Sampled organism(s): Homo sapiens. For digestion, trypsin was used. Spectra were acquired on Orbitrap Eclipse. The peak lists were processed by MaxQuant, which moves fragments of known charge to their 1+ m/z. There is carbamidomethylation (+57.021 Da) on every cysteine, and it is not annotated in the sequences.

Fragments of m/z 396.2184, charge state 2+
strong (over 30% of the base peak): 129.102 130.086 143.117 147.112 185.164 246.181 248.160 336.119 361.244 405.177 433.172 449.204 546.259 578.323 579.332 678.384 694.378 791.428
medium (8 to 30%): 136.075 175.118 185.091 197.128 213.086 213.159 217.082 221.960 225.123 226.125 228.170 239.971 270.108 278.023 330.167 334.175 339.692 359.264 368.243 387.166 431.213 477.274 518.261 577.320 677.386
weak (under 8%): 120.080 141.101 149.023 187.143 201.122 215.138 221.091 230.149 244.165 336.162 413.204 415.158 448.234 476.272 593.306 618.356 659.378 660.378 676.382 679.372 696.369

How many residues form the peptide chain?
7 residues long.

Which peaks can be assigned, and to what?
147.112: y1, 246.181: y2, 359.264: y3, 694.378: y6, 213.086: b2, 270.108: b3, 433.172: b4, 546.259: b5, 129.102: y1-H2O, 130.086: y1-NH3, 228.170: y2-H2O, 415.158: b4-H2O, 185.091: a2, 405.177: a4, 518.261: a5, 791.428: precursor, 334.175: int. GYI, 336.119: int. DGY, 449.204: int. DGYI, 136.075: imm. Y

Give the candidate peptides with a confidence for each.
PDGYIVK [almost certain]

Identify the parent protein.
ATP-dependent RNA helicase DDX1 (DDX1, Q92499), residues 262 to 268.

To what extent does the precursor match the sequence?
The m/z should be 396.2185 in theory, so the error is -0.3 ppm.

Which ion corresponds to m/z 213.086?
At m/z 213.086: b2, corresponding to the first 2 residues (PD), charge 1+.